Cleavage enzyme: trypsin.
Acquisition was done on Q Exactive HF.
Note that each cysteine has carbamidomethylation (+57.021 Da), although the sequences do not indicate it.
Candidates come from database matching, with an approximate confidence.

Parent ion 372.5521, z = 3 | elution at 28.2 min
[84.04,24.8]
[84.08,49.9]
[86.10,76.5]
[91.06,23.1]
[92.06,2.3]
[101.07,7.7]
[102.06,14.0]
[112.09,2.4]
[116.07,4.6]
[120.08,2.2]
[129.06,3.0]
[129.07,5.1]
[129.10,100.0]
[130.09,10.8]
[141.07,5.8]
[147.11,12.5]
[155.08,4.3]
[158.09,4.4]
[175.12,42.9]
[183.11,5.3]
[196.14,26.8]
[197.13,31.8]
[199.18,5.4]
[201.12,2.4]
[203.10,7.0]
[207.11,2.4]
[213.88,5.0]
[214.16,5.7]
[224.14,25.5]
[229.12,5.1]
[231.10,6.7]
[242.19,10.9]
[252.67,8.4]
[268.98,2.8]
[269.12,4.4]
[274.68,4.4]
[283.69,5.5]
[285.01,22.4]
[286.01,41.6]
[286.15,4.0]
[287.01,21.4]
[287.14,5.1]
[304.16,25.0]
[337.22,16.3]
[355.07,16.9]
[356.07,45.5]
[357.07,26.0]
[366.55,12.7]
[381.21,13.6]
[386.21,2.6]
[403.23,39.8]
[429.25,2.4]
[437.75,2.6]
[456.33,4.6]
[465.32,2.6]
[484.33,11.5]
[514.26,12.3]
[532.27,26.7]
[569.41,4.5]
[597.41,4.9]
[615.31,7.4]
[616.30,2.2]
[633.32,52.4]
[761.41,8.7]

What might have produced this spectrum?
QLLKTEVER (0.99)

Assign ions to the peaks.
Imm-E-H2O 84.04 | Imm-K-NH3 84.08 | Imm-L/I 86.10 | a1 101.07 | Imm-E 102.06 | Imm-R-NH3 112.09 | y1-NH3 158.09 | y1 175.12 | int(EV-CO) 201.12 | int(TE-CO) 203.10 | a2 214.16 | b2-H2O 224.14 | int(EV) 229.12 | int(TE) 231.10 | int(LK) 242.19 | b5-H2O 2+ 283.69 | y2-H2O 286.15 | y2-NH3 287.14 | y2 304.16 | b3-H2O 337.22 | precursor-H2O 3+ 366.55 | y6 2+ 381.21 | y3-NH3 386.21 | y3 403.23 | y7 2+ 437.75 | b4-H2O 465.32 | y4-H2O 514.26 | y4 532.27 | y5-H2O 615.31 | y5 633.32 | y6 761.41

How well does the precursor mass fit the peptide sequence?
Using the theoretical m/z of 372.5522, one obtains an error of -0.1 ppm.